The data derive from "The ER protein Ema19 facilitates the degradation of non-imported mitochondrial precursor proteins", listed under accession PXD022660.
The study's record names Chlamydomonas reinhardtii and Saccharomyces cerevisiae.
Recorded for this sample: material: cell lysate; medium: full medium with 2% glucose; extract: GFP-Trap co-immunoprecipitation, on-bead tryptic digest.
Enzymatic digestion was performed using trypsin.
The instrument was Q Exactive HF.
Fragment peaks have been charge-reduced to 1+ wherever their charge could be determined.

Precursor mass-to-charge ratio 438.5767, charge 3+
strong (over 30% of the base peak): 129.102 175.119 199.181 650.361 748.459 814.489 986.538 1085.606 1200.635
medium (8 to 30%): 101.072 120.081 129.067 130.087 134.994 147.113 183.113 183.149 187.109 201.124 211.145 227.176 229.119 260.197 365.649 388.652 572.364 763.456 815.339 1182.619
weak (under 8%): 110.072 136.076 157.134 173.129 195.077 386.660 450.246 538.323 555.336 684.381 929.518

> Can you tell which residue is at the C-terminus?
R, arginine.

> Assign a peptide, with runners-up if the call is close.
LDVGDLEAGLRR
ID confidence: 99%
Competing matches: none close

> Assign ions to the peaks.
101.072 internal AG-CO; 129.067 internal AG; 175.119 y1; 201.124 a2; 229.119 b2; 555.336 y5-NH3; 572.364 y5; 684.381 y6-NH3; 814.489 y7; 929.518 y8; 986.538 y9; 1085.606 y10; 1182.619 y11-H2O; 1200.635 y11